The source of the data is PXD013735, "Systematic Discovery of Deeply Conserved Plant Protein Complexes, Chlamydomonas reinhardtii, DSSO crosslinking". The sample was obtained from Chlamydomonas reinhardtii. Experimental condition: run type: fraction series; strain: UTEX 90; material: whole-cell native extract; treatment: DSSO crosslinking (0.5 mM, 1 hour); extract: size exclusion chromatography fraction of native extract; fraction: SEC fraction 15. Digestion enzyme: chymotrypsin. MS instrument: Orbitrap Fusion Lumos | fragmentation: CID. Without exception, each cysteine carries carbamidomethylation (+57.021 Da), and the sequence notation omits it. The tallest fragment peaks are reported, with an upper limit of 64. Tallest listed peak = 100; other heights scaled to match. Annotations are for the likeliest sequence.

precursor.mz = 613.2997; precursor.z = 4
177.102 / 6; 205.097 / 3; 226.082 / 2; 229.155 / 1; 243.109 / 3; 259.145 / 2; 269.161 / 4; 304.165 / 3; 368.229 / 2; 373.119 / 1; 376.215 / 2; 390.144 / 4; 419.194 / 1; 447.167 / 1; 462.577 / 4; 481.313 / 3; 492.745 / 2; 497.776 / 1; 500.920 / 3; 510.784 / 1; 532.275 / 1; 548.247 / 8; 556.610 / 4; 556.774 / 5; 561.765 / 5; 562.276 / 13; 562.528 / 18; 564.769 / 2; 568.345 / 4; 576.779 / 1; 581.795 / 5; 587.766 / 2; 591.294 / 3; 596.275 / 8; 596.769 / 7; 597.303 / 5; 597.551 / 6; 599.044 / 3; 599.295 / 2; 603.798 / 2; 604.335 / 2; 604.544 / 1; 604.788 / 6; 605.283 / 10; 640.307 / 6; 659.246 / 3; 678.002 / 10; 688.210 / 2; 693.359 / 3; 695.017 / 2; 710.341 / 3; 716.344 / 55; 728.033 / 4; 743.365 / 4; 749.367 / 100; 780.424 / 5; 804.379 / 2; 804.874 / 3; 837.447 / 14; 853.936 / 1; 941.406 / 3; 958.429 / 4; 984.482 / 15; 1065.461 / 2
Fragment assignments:
m/z 749.37: y18 3+
m/z 716.34: y17 3+
m/z 562.53: y18 4+ M+1
m/z 562.28: y18 4+
m/z 678.00: y16 3+
m/z 640.31: y15 3+
m/z 597.55: p-CH4SO 4+ M+1
m/z 177.10: a2
m/z 597.30: p-CH4SO 4+
m/z 462.58: y11 3+
m/z 693.36: y11 2+
m/z 591.29: y14 3+
m/z 500.92: y12 3+
m/z 599.04: y19 4+
m/z 304.17: b3
m/z 205.10: b2
m/z 1065.46: b9
m/z 599.30: y19 4+ M+1
m/z 376.22: y6 2+
m/z 497.78: y8 2+
m/z 419.19: b4
m/z 532.28: b5
Candidates: {"GFVDLM[Oxidation]RDDYVEKDRSRGIY": "strong, 90%"}
Elemental formula: C106H164N30O35S | Theoretical neutral mass: 2449.1696 Da | Precursor mass error: +0.0 ppm | Explained intensity: 61% | Bond coverage: 10 of 19 | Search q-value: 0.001 | Protein match: Ribulose bisphosphate carboxylase large chain (rbcL, P00877) | Protein's organism: Chlamydomonas reinhardtii | Residues whose order the peaks leave open: R7-D8, Y10-E12, K13-D14, R15-Y20